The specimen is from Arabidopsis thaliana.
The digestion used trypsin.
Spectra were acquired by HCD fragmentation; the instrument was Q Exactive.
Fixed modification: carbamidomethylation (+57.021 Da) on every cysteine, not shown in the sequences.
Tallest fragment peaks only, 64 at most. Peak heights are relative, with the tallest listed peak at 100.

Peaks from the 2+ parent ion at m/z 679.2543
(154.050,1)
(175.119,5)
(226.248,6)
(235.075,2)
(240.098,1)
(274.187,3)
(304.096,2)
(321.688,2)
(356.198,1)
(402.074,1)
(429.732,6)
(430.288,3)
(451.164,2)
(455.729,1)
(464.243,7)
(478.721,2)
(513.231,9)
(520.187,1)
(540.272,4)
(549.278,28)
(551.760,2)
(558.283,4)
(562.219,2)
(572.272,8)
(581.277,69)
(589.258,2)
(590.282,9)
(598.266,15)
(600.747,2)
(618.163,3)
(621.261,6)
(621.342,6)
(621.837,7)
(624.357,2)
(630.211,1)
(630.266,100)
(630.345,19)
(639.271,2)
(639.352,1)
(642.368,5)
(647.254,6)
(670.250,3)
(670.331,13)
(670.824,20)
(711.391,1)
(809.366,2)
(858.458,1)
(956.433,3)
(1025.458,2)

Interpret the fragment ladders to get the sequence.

A precursor at m/z 679.2543 with charge 2+ means a neutral mass of 1356.494 Da.

The y-ion series, read from the C-terminus, with a start of 19.018 (water plus a proton):
y1 175.119: +156.101 = R
y2 274.187: +99.068 = V
y3 430.288: +156.101 = R
y5 642.368: +212.080 = a gap that may be D + P (this step gives no order)
y6 809.366: +166.998 = S(+79.97)
y7 956.433: +147.067 = F
Subtracting the last y ion from MH+: 401.07 = residues left unassigned

b ladder from the N-terminus, baseline proton = 1.007:
b2 235.075: +234.068 = a gap that may be M(+15.99) + S (this step gives no order)
b3 402.074: +166.999 = S(+79.97)

Result: [gap 234.068]S(ph)FS(ph)[gap 212.080]RVR, incomplete where a mass is shown.

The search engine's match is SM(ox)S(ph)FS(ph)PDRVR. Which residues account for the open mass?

- SM(ox): calculated 234.067, observed 234.068
- PD: calculated 212.080, observed 212.080
The peptide's calculated mass is 1356.493 Da.

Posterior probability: 99%
Fragment assignments:
  630.27 precursor-H3PO4 2+
  513.23 y8-H3PO4 2+
  429.73 y7-H3PO4 2+
  647.25 precursor-CH4SO 2+
  175.12 y1
  642.37 y5
  430.29 y3
  618.16 b5-H3PO4
  274.19 y2
  956.43 y7
  670.25 precursor-H2O 2+
  562.22 y8 2+
  809.37 y6
  235.08 b2
  321.69 y5 2+
  624.36 y5-H2O
  304.10 b3-H3PO4
  1025.46 y8-H3PO4
  478.72 y7 2+
  451.16 b4-H3PO4
  858.46 y7-H3PO4
  711.39 y6-H3PO4
  356.20 y6-H3PO4 2+
  402.07 b3